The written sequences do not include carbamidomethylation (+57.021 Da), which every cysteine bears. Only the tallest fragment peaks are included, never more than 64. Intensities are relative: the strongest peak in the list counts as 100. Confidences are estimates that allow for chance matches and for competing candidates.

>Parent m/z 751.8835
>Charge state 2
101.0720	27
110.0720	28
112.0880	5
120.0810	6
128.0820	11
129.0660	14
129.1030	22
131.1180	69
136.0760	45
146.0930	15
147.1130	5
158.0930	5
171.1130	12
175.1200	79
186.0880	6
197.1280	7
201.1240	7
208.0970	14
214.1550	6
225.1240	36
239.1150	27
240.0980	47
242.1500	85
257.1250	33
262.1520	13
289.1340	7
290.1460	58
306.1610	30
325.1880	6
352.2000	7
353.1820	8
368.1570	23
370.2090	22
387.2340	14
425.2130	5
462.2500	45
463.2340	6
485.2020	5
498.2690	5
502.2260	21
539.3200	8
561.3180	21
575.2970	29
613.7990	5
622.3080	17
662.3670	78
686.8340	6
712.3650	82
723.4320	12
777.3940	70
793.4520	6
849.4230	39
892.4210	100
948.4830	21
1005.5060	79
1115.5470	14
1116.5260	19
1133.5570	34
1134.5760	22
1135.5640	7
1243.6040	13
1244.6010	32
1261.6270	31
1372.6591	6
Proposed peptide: LQQQIDDTVGVMR
Estimated probability: 99%
Other contenders: none in contention
PTMs: none; Monoisotopic mass: 1501.7559 Da; Precursor mass error: -2.3 ppm; Share of listed intensity explained: 57%; Cleavages seen: 10 of 12; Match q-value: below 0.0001; Source protein: Synaptobrevin (NCU00566, Q7SF83); Residues: 32-44
Interpreted peaks: {"175.12": "y1", "306.16": "y2", "462.25": "y4", "561.32": "y5", "662.37": "y6", "777.39": "y7", "892.42": "y8", "1005.51": "y9", "1133.56": "y10", "1261.63": "y11", "242.15": "b2", "370.21": "b3", "498.27": "b4", "158.09": "y1-NH3", "289.13": "y2-NH3", "1115.55": "y10-H2O", "1116.53": "y10-NH3", "1243.60": "y11-H2O", "1244.60": "y11-NH3", "622.31": "y11-H2O^2", "1372.66": "y12-NH3", "686.83": "y12-NH3^2", "225.12": "b2-NH3", "352.20": "b3-H2O", "353.18": "b3-NH3", "214.16": "a2", "201.12": "int TV", "257.13": "int QQ", "101.07": "immonium Q", "112.09": "immonium R-NH3"}

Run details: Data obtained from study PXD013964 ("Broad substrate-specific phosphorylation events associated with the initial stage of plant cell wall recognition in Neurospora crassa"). The biological material was derived from Neurospora crassa. Sample conditions: strain: FGSC 2489; genotype: wild type; medium: Vogel's salts, pre-grown on 2% sucrose; treatment: D-xylose; dose: 2 mM; time: 2 minute. Digested with trypsin. What were the spectra measured on? Q Exactive.